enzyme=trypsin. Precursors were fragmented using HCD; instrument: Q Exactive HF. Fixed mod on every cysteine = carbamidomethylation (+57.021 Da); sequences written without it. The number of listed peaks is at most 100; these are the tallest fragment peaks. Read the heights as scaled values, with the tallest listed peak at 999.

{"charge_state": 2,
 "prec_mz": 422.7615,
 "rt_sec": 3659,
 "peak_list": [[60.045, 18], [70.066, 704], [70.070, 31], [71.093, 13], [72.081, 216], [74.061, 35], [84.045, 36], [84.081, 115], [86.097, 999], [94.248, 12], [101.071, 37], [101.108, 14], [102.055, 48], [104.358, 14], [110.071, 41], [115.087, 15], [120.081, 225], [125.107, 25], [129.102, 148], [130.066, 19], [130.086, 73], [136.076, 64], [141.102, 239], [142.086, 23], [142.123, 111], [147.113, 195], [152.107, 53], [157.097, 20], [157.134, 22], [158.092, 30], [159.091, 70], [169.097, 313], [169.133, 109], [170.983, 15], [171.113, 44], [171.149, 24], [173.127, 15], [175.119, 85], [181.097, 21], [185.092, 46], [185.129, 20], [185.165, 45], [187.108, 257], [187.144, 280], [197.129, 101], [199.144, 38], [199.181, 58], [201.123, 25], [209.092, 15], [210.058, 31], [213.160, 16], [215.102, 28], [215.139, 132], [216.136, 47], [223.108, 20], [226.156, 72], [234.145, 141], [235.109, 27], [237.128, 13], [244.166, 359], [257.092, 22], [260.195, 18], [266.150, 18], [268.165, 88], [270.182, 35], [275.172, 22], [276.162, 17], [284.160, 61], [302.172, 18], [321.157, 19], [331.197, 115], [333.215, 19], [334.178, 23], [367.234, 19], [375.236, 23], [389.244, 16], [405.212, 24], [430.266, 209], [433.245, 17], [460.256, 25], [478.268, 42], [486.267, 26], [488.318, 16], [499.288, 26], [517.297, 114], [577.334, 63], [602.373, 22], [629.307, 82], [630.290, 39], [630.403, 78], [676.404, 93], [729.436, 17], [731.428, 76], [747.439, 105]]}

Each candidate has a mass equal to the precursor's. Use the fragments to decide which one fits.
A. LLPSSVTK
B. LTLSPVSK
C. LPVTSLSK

LTLSPVSK, option B. Matched b and y ions: 2 for A, 7 for B and 3 for C.

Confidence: 99%
Matched peaks: 147.113 = y(1), 234.145 = y(2), 333.215 = y(3), 430.266 = y(4), 517.297 = y(5), 731.428 = y(7), 215.139 = b(2), 129.102 = y(1)-H2O, 130.086 = y(1)-NH3, 216.136 = y(2)-H2O, 499.288 = y(5)-H2O, 197.129 = b(2)-H2O, 187.144 = a(2), 157.097 = int SP-CO, 169.097 = int VS-H2O, 173.127 = int LS-CO, 185.092 = int SP, 187.108 = int VS, 201.123 = int LS, 266.150 = int SPV-H2O, 284.160 = int SPV, 302.172 = int TLS, 60.045 = immonium S, 70.066 = immonium P, 72.081 = immonium V, 74.061 = immonium T, 84.081 = immonium K-NH3, 86.097 = immonium L/I, 101.108 = immonium K